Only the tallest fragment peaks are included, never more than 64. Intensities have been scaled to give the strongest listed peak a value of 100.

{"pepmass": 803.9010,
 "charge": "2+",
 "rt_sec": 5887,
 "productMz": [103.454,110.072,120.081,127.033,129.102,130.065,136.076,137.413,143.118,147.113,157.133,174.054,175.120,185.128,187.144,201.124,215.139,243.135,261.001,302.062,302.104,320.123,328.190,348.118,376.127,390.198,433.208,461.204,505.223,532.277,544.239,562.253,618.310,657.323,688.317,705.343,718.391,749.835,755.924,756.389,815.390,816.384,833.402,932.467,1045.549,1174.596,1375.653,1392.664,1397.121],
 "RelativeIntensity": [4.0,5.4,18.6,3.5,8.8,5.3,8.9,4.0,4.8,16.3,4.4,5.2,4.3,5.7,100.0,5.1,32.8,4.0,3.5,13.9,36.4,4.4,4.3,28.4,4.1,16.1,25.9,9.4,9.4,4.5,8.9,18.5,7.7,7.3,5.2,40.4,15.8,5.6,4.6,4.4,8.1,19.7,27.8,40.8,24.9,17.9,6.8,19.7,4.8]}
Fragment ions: 129.102: y1-H2O, 147.113: y1, 187.144: a2, 201.124: SL internal, 215.139: b2, 243.135: EL internal, 320.123: W[Dioxidation]E-CO internal, 348.118: W[Dioxidation]E internal, 390.198: y3, 433.208: b3, 461.204: IW[Dioxidation]E internal, 505.223: y4, 544.239: b4-H2O, 562.253: b4, 618.310: y5, 657.323: b5-H2O, 688.317: y6-NH3, 705.343: y6, 756.389: b6-H2O, 815.390: y7-H2O, 833.402: y7, 932.467: y8, 1045.549: y9, 1174.596: y10, 1392.664: y11
Best match: TIW[Dioxidation]ELVQSLDNEK, 90%
Modified residues: dioxidation on W3
Precursor error: -0.7 ppm
Intensity explained: 71%
Bond coverage: 10 of 12
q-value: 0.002

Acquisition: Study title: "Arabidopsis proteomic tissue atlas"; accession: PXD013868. Organism: Arabidopsis thaliana. Sample conditions: strain: Columbia-0; genotype: wild type. The sample was digested using trypsin. MS2 spectra: HCD, acquired on Q Exactive HF.